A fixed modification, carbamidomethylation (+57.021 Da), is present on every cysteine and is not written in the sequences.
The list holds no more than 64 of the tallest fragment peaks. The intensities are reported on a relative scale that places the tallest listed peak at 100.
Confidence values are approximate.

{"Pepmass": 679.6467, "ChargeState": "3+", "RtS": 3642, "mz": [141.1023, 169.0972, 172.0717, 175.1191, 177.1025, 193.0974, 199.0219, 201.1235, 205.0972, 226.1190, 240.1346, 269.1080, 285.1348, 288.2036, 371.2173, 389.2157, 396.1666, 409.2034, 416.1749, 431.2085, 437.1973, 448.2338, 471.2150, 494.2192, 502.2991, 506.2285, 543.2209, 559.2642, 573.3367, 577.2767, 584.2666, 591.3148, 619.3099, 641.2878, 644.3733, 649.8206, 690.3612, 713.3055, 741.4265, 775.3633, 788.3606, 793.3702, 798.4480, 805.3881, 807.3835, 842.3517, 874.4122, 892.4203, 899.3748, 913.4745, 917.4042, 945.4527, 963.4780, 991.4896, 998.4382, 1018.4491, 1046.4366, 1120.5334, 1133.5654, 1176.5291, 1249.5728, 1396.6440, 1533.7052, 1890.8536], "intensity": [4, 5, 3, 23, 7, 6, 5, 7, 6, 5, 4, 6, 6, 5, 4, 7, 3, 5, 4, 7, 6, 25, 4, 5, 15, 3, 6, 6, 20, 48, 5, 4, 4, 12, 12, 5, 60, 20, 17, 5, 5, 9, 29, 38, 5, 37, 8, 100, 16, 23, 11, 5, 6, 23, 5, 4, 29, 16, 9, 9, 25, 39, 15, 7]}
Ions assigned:
y1 +R	175.1191
y2 +L	288.2036
y3 +C	448.2338
y4 +E	577.2767
y5 +L	690.3612
y6 +D	805.3881
y7 +S	892.4203
y8 +V	991.4896
y9 +E	1120.5334
y10 +E	1249.5728
y11 +F	1396.6440
y12 +H	1533.7052
b2 +FG	205.0972
b6	641.2878
b7 +F	788.3606
b8 +E	917.4042
b9 +E	1046.4366
y3-NH3	431.2085
y4-H2O	559.2642
y7-H2O	874.4122
a2	177.1025
a9	1018.4491
PA-CO internal	141.1023
PA internal	169.0972
GPA internal	226.1190
MH internal	269.1080
HF internal	285.1348
MHF internal	416.1749
PAMH internal	437.1973
HFEE internal	543.2209
PAMHF internal	584.2666
PAMHFE internal	713.3055
Sequence: FGPAMHFEEVSDLECLR, secure
Molecular formula: C89H133N23O28S2 | Calculated mass: 2035.9132 Da | Mass error: +2.5 ppm | Explained intensity: 66% | Bonds covered: 13 of 16 | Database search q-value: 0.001 | From protein: Oligopeptidase F (pepF, A0A0B7GXV6) | Residues: 505-521 | Measured neutral mass: 2035.918 Da | Termini: one end was not made by the enzyme

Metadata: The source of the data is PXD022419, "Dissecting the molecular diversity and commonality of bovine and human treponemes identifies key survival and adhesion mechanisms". Sample details: organism: Treponema phagedenis; material: cell pellet. Protease: trypsin. Instrument | Q Exactive.